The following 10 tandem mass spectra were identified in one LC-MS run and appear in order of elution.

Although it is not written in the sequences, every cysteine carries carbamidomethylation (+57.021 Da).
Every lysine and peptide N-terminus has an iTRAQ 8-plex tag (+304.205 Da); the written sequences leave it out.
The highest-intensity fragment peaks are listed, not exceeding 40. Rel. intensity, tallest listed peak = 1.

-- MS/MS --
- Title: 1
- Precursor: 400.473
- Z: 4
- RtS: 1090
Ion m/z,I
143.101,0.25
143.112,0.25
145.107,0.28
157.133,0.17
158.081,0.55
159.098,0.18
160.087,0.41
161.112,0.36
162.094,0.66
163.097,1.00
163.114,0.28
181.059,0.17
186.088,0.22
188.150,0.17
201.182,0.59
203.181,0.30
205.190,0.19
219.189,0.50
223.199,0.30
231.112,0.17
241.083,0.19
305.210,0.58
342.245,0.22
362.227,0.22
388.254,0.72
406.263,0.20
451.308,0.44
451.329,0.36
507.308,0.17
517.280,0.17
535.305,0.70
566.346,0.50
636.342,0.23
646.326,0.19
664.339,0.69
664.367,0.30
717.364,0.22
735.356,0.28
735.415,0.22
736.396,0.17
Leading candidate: TEEAIGQDK - 95%
Calculated mass: 1597.8773 Da | Explained intensity: 21%
Fragment matches:
  406.263 b1
  507.308 a2
  535.305 b2
  566.346 y2
  636.342 a3
  646.326 b3-H2O
  664.339 b3
  717.364 b4-H2O

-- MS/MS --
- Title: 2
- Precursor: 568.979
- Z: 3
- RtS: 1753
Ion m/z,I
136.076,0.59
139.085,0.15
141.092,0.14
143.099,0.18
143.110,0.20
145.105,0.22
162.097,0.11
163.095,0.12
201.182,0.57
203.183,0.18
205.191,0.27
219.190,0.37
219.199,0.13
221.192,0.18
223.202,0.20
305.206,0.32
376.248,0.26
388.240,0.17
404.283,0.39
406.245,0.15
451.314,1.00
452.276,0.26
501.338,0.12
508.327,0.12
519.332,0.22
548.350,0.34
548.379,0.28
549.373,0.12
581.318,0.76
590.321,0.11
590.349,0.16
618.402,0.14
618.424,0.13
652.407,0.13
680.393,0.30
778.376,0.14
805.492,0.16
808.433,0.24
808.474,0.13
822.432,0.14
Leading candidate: ATADDELSFK - 90%
Calculated mass: 1703.9191 Da | Explained intensity: 14%
Fragment matches:
  376.248 b1
  451.314 y1
  778.376 b5

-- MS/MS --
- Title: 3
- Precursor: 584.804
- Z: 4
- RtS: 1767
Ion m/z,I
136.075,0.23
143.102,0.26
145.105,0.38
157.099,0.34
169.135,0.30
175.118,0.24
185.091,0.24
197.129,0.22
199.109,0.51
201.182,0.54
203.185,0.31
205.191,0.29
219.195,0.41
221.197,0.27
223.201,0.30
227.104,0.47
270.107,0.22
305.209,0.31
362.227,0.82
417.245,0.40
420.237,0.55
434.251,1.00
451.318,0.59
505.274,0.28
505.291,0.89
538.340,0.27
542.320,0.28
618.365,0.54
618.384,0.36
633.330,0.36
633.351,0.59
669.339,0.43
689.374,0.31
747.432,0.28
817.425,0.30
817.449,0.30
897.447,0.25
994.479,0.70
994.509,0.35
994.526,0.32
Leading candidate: GPTEQLVSPEPEVHDIER - 90%
Calculated mass: 2335.1963 Da | Explained intensity: 16%
Fragment matches:
  175.118 y1
  417.245 y3
  542.320 b3-H2O
  669.339 y5
  689.374 b4
  817.425 b5
  897.447 y7
  994.509 y8

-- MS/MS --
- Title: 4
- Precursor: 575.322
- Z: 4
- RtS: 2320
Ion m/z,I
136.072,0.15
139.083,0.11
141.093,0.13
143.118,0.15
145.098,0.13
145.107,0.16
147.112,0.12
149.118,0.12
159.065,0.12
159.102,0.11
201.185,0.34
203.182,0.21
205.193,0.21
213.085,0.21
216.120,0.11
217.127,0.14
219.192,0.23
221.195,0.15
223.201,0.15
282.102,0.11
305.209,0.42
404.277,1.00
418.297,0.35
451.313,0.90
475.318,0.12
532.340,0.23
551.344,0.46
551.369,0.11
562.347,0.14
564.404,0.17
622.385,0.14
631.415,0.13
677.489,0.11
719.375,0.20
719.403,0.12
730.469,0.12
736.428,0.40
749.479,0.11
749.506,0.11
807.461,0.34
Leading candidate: VFANAPDSACVIGLQK - 90%
Calculated mass: 2297.2663 Da | Explained intensity: 48%
Fragment matches:
  213.085 internal-PD
  305.209 cleaved tag
  404.277 b1
  451.313 y1
  551.344 b2
  562.347 y2-NH3
  622.385 b3
  719.403 b4-NH3
  736.428 b4
  749.479 y4
  807.461 b5

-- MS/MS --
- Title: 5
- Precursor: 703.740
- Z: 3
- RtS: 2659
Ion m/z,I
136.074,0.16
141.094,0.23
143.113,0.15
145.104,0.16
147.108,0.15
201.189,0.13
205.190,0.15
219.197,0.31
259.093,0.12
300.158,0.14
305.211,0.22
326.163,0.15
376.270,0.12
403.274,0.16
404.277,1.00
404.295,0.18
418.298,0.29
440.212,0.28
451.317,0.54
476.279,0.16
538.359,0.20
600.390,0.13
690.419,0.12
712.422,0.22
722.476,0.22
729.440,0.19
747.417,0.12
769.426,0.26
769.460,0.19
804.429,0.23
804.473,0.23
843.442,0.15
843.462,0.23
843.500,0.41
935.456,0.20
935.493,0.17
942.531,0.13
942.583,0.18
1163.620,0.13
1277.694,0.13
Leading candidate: VPVENVLGEVGGGFK - 90%
Calculated mass: 2108.2091 Da | Explained intensity: 35%
Fragment matches:
  305.211 cleaved tag
  404.277 b1
  440.212 internal-PVEN
  451.317 y1
  712.422 y4
  729.440 b4
  769.460 y5
  843.500 b5

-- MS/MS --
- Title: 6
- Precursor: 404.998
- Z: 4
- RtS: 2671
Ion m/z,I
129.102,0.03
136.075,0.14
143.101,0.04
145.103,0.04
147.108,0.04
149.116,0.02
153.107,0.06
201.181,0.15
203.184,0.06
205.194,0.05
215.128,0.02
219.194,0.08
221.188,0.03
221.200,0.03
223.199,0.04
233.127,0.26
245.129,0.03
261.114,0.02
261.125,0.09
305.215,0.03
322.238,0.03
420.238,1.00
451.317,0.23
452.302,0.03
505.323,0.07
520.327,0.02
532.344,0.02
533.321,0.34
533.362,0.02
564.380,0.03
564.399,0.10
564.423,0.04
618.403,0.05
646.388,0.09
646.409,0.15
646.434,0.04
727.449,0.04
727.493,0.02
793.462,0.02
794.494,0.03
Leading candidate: DILFPYIK - 99%
Calculated mass: 1615.9799 Da | Explained intensity: 58%
Fragment matches:
  136.075 imm. Y
  245.129 internal-FP
  420.238 b1
  451.317 y1
  505.323 a2
  533.321 b2
  564.399 y2
  618.403 a3
  646.409 b3

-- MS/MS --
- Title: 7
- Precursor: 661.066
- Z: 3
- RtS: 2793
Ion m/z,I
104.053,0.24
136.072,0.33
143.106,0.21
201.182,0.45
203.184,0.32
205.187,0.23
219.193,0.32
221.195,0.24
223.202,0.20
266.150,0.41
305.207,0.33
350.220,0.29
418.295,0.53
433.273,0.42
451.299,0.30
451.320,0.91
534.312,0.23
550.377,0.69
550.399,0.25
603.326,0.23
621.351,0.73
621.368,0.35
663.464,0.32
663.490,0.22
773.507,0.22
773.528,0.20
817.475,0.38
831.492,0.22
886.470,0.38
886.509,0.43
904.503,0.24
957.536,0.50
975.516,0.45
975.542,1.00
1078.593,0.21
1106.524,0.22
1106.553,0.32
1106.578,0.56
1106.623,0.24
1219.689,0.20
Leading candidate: QTSPVSAMLVLVK - 99%
Calculated mass: 1980.1903 Da | Explained intensity: 49%
Fragment matches:
  104.053 imm. M
  433.273 b1
  451.320 y1
  534.312 b2
  550.377 y2
  621.351 b3
  663.464 y3
  817.475 b5
  886.509 b6-H2O
  904.503 b6
  957.536 b7-H2O
  975.542 b7
  1078.593 a8
  1106.578 b8
  1219.689 b9

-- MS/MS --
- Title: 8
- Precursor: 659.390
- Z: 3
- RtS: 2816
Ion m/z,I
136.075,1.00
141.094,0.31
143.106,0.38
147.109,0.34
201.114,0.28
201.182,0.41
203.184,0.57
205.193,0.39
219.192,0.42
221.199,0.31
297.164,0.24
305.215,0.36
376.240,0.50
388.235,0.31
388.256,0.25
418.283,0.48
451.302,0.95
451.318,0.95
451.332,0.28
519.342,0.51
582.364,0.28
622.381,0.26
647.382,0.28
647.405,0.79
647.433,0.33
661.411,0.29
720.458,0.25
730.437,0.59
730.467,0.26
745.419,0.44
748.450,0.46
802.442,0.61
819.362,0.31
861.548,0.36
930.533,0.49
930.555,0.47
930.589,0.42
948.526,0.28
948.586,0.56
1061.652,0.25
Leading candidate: TLQTISLLGYMK - 99%
Calculated mass: 1975.1637 Da | Explained intensity: 40%
Fragment matches:
  136.075 imm. Y
  451.318 y1
  519.342 b2
  582.364 y2
  647.405 b3
  720.458 a4
  730.437 b4-H2O
  745.419 y3
  748.450 b4
  802.442 y4
  861.548 b5
  930.555 b6-H2O
  1061.652 b7

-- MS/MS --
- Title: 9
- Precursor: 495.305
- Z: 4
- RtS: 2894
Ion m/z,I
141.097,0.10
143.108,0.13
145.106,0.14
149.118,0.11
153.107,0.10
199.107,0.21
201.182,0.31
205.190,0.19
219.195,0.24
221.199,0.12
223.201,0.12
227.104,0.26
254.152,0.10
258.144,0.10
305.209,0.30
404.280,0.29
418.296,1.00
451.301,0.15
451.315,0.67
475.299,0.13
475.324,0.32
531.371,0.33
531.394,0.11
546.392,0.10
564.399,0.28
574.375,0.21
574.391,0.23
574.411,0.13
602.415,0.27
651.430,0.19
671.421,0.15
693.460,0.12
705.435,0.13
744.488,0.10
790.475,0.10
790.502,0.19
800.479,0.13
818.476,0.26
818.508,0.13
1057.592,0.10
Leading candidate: IIASELGSLPELK - 99%
Calculated mass: 1977.1972 Da | Explained intensity: 42%
Fragment matches:
  258.144 internal-LGS
  305.209 cleaved tag
  418.296 b1
  451.315 y1
  531.371 b2
  546.392 y2-H2O
  564.399 y2
  602.415 b3
  790.502 y4
  800.479 b5-H2O
  818.508 b5

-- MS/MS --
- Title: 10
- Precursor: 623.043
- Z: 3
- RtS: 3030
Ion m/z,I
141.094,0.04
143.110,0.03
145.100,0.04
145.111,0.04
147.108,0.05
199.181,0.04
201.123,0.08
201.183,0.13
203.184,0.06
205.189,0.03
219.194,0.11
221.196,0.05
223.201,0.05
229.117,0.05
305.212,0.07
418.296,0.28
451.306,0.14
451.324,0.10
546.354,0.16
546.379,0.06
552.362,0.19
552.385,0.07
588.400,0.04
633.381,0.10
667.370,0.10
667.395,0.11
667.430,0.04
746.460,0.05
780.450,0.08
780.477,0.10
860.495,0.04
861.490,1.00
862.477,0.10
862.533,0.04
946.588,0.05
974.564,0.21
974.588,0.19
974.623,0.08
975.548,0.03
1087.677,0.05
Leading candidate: LQSLDLLLDTK - 99%
Calculated mass: 1866.1287 Da | Explained intensity: 60%
Fragment matches:
  201.123 internal-SL
  229.117 internal-LD
  305.212 cleaved tag
  418.296 b1
  451.324 y1
  546.354 b2
  552.362 y2
  633.381 b3
  667.395 y3
  746.460 b4
  780.477 y4
  861.490 b5
  946.588 a6
  974.588 b6
  1087.677 b7

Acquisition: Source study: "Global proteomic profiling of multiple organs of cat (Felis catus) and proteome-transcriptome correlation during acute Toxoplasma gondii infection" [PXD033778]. Taxon: Felis catus. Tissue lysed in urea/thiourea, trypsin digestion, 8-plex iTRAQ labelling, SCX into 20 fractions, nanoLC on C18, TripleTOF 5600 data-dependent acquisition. Sample conditions: time: 7 days post-infection. Cleavage enzyme: trypsin. The peptides were measured on TripleTOF 5600.